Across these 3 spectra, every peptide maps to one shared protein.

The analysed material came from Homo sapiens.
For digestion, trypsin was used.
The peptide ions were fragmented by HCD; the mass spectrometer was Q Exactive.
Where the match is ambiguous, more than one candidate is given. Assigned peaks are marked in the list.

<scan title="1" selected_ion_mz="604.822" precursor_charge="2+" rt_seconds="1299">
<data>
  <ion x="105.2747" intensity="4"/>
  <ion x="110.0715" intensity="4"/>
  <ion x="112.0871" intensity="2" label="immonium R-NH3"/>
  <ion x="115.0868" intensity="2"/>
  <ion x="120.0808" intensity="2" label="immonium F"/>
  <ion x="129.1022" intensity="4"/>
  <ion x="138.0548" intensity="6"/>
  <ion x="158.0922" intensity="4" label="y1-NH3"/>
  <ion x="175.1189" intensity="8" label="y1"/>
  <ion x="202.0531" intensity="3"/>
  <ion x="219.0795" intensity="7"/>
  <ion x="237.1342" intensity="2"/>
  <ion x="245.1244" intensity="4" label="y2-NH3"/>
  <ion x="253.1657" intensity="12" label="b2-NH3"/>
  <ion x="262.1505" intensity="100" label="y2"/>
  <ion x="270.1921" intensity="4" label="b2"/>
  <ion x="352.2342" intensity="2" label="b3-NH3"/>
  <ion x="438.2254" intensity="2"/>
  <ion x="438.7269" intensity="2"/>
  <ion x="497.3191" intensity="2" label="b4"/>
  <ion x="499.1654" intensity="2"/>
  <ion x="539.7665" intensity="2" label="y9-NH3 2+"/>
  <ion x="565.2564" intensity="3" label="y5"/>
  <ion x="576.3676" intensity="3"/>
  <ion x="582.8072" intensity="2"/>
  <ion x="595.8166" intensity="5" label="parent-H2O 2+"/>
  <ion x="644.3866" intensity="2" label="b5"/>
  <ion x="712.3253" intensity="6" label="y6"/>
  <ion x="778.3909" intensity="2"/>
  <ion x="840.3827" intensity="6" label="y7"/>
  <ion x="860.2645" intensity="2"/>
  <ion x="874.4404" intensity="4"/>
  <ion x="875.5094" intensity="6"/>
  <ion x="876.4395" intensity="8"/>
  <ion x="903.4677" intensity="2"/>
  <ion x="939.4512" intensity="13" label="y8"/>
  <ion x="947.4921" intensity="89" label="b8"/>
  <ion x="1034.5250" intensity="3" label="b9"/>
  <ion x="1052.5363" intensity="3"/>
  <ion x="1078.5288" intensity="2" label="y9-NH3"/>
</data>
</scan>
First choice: LRVQFSTDSR
Match confidence: high, 99%
Not ruled out: -

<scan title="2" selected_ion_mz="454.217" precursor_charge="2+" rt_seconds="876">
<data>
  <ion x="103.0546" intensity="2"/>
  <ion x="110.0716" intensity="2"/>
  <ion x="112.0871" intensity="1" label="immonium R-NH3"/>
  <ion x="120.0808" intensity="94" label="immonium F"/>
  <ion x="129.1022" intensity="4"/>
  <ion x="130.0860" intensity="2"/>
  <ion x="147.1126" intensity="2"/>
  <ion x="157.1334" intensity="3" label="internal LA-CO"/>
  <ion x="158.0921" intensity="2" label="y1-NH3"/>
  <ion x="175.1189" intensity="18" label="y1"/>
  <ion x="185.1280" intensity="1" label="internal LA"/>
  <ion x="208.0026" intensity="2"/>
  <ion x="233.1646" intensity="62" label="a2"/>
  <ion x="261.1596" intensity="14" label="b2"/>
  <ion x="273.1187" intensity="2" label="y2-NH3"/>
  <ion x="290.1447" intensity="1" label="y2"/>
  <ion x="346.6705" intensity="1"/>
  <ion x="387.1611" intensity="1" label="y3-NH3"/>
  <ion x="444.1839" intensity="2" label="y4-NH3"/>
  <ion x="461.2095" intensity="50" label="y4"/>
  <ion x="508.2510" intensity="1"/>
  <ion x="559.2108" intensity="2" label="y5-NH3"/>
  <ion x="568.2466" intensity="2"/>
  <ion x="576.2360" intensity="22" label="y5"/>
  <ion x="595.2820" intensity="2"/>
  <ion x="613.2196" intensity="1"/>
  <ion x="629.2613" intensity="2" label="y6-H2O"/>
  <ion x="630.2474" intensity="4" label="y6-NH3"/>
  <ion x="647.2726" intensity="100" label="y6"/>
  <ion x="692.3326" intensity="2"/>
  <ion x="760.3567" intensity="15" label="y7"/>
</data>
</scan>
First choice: FLADGNDR
Match confidence: high, 99%
Not ruled out: -

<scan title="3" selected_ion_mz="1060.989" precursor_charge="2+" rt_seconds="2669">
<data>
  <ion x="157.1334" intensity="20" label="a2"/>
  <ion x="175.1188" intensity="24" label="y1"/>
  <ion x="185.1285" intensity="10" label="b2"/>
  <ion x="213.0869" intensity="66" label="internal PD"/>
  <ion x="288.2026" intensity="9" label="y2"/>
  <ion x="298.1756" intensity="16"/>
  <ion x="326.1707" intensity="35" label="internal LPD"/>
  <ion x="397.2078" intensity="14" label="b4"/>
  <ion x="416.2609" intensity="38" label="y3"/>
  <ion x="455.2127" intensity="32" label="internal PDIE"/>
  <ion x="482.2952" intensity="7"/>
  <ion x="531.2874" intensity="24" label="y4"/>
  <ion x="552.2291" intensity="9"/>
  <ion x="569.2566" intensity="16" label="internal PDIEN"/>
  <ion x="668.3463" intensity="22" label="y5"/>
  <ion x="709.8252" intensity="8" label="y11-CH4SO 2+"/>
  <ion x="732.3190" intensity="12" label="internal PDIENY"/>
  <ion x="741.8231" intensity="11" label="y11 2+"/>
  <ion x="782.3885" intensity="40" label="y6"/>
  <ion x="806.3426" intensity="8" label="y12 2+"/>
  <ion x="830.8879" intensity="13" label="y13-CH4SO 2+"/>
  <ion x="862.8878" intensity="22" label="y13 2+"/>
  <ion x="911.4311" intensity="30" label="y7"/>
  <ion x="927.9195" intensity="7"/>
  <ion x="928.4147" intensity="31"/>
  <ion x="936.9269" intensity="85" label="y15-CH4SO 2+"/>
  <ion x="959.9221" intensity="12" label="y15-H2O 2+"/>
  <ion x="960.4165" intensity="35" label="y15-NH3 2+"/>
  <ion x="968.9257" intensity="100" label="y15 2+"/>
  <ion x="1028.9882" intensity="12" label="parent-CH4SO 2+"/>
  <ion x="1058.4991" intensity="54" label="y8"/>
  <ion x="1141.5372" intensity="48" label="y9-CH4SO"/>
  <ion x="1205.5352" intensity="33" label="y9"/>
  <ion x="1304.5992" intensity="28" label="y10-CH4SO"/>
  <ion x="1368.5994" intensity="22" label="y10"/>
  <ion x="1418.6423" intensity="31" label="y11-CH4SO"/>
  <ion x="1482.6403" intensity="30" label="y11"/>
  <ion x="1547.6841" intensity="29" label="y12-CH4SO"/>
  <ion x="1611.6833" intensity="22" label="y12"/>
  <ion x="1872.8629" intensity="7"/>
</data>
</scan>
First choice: ALPDIENYM[+15.9949]FENHDQLR
Match confidence: high, 99%
Not ruled out: -

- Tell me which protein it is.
  Protein unc-45 homolog B (UNC45B, Q8IWX7).

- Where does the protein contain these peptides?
  LRVQFSTDSR (128-137), ALPDIENYMFENHDQLR (762-778), FLADGNDR (798-805).

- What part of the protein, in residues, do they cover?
  Of the 931 residues in the protein, the peptides cover 35, or 4%.